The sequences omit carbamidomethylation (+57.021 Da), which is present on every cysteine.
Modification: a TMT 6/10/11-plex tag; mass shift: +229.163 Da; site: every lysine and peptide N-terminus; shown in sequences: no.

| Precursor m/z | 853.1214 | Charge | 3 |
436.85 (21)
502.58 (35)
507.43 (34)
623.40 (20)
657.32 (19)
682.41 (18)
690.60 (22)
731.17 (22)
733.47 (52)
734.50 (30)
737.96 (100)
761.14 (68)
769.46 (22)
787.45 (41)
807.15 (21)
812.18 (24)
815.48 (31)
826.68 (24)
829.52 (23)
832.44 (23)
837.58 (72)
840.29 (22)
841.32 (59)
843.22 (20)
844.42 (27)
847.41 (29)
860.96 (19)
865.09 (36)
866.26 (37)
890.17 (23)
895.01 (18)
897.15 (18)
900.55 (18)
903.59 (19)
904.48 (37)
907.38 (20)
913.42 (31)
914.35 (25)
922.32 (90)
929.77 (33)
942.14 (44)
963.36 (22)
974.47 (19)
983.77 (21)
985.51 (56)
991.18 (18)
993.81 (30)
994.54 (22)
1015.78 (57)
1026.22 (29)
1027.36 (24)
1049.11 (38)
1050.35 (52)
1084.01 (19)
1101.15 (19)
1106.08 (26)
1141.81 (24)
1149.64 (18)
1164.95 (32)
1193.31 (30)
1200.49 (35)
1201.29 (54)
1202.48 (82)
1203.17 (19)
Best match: TQLQSFSQYIENRPEMK
Estimated probability: 0.99
Modifications: only the fixed ones | Explained intensity: 20% | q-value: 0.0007 | Organism: Homo sapiens
Interpreted peaks: 507.43 (y2) | 733.47 (y4) | 623.40 (y8^2+) | 929.77 (y13^2+) | 993.81 (y14^2+) | 1050.35 (y15^2+) | 787.45 (b5) | 1149.64 (b8) | 913.42 (b13^2+) | 1026.22 (b15^2+) | 682.41 (b4-H2O) | 847.41 (p-H2O^3+) | 734.50 (y4 iso1)

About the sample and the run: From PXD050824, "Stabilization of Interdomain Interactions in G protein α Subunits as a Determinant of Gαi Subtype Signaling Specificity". Material from Homo sapiens was analysed. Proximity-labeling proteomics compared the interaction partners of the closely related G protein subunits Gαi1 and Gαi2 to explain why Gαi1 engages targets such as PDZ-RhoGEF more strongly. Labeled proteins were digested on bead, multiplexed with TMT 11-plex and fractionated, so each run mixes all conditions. Protease used: trypsin. Instrument: Orbitrap Fusion, CID. The fragment scans are low resolution (about ±0.5 m/z).